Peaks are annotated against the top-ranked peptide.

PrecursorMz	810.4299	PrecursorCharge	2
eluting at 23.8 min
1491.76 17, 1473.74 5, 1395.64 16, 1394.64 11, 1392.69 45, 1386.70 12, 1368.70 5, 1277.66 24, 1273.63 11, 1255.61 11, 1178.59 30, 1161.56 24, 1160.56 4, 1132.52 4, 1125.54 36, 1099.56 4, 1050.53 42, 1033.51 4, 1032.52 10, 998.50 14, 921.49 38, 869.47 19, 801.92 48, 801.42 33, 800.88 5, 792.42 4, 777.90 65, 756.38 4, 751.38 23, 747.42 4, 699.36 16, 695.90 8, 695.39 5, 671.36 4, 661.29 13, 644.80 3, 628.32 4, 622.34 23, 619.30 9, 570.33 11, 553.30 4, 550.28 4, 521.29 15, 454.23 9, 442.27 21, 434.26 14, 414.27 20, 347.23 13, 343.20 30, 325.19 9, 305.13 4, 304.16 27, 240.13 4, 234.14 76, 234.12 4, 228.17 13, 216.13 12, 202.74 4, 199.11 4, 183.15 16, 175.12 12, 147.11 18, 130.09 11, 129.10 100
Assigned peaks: 129.10 [y1-H2O] | 130.09 [y1-NH3] | 147.11 [y1] | 216.13 [y2-H2O] | 228.17 [b2] | 234.14 [y2] | 325.19 [b3-H2O] | 343.20 [b3] | 347.23 [y3] | 414.27 [a4] | 434.26 [y4] | 442.27 [b4] | 521.29 [y5] | 550.28 [b10^2] | 553.30 [b5-NH3] | 570.33 [b5] | 622.34 [y6] | 628.32 [b12-H2O^2] | 699.36 [b6] | 751.38 [y7] | 756.38 [b7] | 801.42 [prec-H2O^2] | 801.92 [prec-NH3^2] | 869.47 [b8] | 921.49 [y9] | 998.50 [b9] | 1032.52 [y10-H2O] | 1033.51 [y10-NH3] | 1050.53 [y10] | 1099.56 [b10] | 1161.56 [y11-NH3] | 1178.59 [y11] | 1255.61 [b12-H2O] | 1273.63 [b12] | 1277.66 [y12] | 1368.70 [b13-H2O] | 1386.70 [b13] | 1392.69 [y13] | 1473.74 [b14] | 1491.76 [y14]
Rank 1: KVDVQEGIETSSISK, 99%
Formula: C68H118N18O27
Calculated mass: 1618.8414 Da
Explained intensity: 75%
Neutral mass: 1618.845 Da
Stretches of unproven order: none

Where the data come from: The biological source of the sample is Psylliodes chrysocephalus. enzyme=trypsin. Instrument: Q Exactive; fragmentation: HCD.